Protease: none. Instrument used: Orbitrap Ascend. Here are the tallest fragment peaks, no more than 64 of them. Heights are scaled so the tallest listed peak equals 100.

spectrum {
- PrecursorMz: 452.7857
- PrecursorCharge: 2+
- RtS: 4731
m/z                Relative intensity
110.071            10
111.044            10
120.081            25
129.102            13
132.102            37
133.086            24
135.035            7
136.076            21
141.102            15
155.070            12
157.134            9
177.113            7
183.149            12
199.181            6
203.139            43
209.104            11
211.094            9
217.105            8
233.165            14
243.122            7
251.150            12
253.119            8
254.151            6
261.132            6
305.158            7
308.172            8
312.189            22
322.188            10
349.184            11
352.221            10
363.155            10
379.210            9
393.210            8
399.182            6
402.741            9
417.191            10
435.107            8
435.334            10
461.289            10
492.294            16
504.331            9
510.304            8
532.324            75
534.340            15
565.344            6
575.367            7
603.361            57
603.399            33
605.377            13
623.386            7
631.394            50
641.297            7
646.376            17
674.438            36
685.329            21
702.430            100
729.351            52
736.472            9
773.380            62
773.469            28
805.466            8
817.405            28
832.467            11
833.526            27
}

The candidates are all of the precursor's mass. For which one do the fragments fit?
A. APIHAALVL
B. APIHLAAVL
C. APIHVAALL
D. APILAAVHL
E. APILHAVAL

Candidate E. Matched ions (b and y): 5 for A, 7 for B, 5 for C, 6 for D and 10 for E.

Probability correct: 99%
Labelled peaks:
* 110.071 = immonium H
* 132.102 = y1
* 141.102 = a2
* 203.139 = y2
* 308.172 = internal-HAV
* 322.188 = internal-LHA
* 379.210 = internal-HAVA
* 461.289 = internal-PILH
* 504.331 = a5
* 510.304 = y5
* 532.324 = b5
* 575.367 = a6
* 603.361 = b6
* 623.386 = y6
* 631.394 = internal-PILHAV
* 674.438 = a7
* 702.430 = b7
* 736.472 = y7
* 773.469 = b8
* 833.526 = y8